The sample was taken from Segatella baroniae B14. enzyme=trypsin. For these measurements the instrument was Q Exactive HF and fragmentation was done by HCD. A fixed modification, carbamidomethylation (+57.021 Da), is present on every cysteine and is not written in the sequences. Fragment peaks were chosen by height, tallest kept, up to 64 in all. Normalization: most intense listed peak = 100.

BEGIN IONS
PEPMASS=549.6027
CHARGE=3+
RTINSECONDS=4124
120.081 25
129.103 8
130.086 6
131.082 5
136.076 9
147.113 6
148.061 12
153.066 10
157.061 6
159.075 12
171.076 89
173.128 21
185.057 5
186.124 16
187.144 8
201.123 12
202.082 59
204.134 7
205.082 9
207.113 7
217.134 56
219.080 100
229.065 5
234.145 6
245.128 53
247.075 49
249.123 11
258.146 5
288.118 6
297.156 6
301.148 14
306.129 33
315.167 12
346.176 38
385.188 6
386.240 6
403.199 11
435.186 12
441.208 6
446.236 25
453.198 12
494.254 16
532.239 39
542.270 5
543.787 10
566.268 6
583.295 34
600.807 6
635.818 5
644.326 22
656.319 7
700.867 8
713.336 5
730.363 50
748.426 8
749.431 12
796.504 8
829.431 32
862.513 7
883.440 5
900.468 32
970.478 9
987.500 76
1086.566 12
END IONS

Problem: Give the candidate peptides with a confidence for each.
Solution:
1. DMISNVSAVFHNQGK, 99%

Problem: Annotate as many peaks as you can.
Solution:
* 219.08 = a2
* 987.50 = y9
* 202.08 = internal SN
* 730.36 = y6
* 247.08 = b2
* 583.30 = y5
* 900.47 = y8
* 829.43 = y7
* 120.08 = F immonium
* 446.24 = y4
* 644.33 = y12++
* 173.13 = internal IS-CO
* 494.25 = y9++
* 186.12 = y2-H2O
* 301.15 = internal SNV
* 315.17 = y3-NH3
* 1086.57 = y10
* 159.08 = internal SA
* 201.12 = internal IS
* 543.79 = y10++
* 970.48 = y9-NH3
* 700.87 = y13++
* 129.10 = y1-H2O
* 204.13 = y2
* 600.81 = y11++
* 130.09 = y1-NH3
* 566.27 = y5-NH3
* 147.11 = y1
* 229.07 = b2-H2O
* 713.34 = y6-NH3
* 131.08 = internal SA-CO
* 635.82 = y12-NH3++
* 883.44 = y8-NH3
* 258.15 = internal VSA

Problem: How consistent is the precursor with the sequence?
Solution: Since the calculated m/z is 549.6034, the error works out to -1.2 ppm.

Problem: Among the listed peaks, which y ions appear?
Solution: y1, y2, y4, y5, y6, y7, y8, y9, y10, y11, y12 and y13.